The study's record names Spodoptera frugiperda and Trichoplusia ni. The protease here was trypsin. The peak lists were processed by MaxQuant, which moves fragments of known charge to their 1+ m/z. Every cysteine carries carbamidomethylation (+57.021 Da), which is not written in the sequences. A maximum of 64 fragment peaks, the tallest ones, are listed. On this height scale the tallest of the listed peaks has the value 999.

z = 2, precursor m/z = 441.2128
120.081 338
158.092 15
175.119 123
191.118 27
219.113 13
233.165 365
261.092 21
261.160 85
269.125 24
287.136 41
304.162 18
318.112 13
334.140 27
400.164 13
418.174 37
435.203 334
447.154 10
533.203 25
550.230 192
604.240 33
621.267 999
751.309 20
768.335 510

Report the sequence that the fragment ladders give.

The precursor appears at m/z 441.2128 with charge 2+; its neutral mass is 880.411 Da.

From the C-terminus, the y series, with water plus one proton (19.018) as its origin:
y1 175.119: +156.101 = R
y2 304.162: +129.043 = E
y3 435.203: +131.041 = M
y4 550.230: +115.027 = D
y5 621.267: +71.037 = A
y6 768.335: +147.068 = F
Beyond the last y ion, up to the whole peptide (MH+): 113.08 = L/I

The spectrum matches LFADMER, whose calculated mass is 880.411 Da. These steps cannot tell L from I.

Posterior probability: 0.99
Peak annotations: 175.119 (y(1)), 304.162 (y(2)), 435.203 (y(3)), 550.230 (y(4)), 621.267 (y(5)), 768.335 (y(6)), 261.160 (b(2)), 158.092 (y(1)-NH3), 287.136 (y(2)-NH3), 418.174 (y(3)-NH3), 533.203 (y(4)-NH3), 604.240 (y(5)-NH3), 751.309 (y(6)-NH3), 233.165 (a(2)), 191.118 (int FA-CO), 219.113 (int FA), 261.092 (int ME), 318.112 (int ADM), 334.140 (int FAD), 447.154 (int ADME), 120.081 (immonium F)